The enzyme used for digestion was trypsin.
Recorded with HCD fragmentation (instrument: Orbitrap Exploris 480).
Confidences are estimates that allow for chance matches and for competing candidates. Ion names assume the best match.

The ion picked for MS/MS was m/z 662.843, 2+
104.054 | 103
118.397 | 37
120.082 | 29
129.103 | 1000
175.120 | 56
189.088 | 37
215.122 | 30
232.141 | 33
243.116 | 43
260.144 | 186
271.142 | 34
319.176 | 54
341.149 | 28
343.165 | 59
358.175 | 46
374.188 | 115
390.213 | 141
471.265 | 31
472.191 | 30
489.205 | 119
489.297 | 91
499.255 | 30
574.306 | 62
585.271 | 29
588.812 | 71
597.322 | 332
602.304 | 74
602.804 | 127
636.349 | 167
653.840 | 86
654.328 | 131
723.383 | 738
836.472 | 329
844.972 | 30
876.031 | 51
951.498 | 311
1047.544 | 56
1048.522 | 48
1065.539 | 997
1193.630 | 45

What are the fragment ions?
y(1) 175.120
y(2) 232.141
y(3) 319.176
y(4) 390.213
y(6) 636.349
y(7) 723.383
y(8) 836.472
y(9) 951.498
y(10) 1065.539
y(11) 1193.630
y(11)(2+) 597.322
b(2) 260.144
b(3) 374.188
b(5) 602.304
y(5)-H2O 471.265
y(10)-H2O 1047.544
y(10)-NH3 1048.522
y(11)-NH3(2+) 588.812
b(2)-NH3 243.116
b(4)-NH3 472.191
b(5)-NH3 585.271
a(5) 574.306
precursor-H2O(2+) 653.840
precursor-NH3(2+) 654.328
internal NDI 343.165
internal KND 358.175
Imm-M 104.054
Imm-F 120.082

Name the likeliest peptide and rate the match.
MKNDISFVASGR
Chance of being right: 99%

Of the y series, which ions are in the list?
y1, y2, y3, y4, y6, y7, y8, y9, y10 and y11.